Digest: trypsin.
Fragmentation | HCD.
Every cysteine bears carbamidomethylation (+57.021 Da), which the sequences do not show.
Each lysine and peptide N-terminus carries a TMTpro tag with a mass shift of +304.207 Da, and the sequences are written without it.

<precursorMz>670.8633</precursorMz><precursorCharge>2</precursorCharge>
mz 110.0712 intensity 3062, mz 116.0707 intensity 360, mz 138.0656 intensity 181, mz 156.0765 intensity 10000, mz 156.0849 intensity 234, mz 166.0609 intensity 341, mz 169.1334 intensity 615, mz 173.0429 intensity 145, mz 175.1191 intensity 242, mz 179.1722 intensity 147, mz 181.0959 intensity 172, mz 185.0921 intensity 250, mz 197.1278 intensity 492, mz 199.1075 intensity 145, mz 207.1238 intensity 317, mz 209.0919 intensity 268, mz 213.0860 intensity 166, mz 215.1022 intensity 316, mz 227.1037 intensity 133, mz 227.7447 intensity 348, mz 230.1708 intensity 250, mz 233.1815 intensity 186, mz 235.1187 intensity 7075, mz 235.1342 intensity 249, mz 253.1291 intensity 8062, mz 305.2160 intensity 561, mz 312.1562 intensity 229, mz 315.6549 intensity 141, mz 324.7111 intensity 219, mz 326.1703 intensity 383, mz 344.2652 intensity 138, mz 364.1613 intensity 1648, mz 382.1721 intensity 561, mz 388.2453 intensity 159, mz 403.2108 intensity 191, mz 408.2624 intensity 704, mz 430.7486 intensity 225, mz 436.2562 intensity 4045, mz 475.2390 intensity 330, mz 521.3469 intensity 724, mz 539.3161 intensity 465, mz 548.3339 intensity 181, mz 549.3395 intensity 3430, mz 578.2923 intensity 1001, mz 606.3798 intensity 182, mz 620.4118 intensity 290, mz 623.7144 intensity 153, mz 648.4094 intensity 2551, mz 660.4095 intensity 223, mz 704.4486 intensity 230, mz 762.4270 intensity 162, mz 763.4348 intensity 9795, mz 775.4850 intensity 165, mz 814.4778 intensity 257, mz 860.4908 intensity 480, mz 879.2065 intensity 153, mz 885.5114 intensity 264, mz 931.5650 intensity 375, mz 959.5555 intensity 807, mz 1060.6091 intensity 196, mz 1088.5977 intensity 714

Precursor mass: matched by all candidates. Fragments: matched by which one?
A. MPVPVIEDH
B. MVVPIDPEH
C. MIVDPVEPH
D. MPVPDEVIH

MIVDPVEPH, candidate C. Totals of matched b and y ions: 2 for A, 4 for B, 11 for C and 2 for D.

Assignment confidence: 0.99
Fragment assignments: 156.0765 is y1, 253.1291 is y2, 382.1721 is y3, 578.2923 is y5, 436.2562 is b1, 549.3395 is b2, 648.4094 is b3, 763.4348 is b4, 860.4908 is b5, 959.5555 is b6, 1088.5977 is b7, 138.0656 is y1-H2O, 235.1187 is y2-H2O, 364.1613 is y3-H2O, 408.2624 is a1, 521.3469 is a2, 620.4118 is a3, 931.5650 is a6, 1060.6091 is a7, 169.1334 is internal PV-CO, 185.0921 is internal DP-CO, 197.1278 is internal PV, 199.1075 is internal EP-CO, 209.0919 is internal EP-H2O, 213.0860 is internal DP, 215.1022 is internal VD, 227.1037 is internal EP, 312.1562 is internal VDP, 326.1703 is internal PVE, 110.0712 is H immonium, 305.2160 is whole tag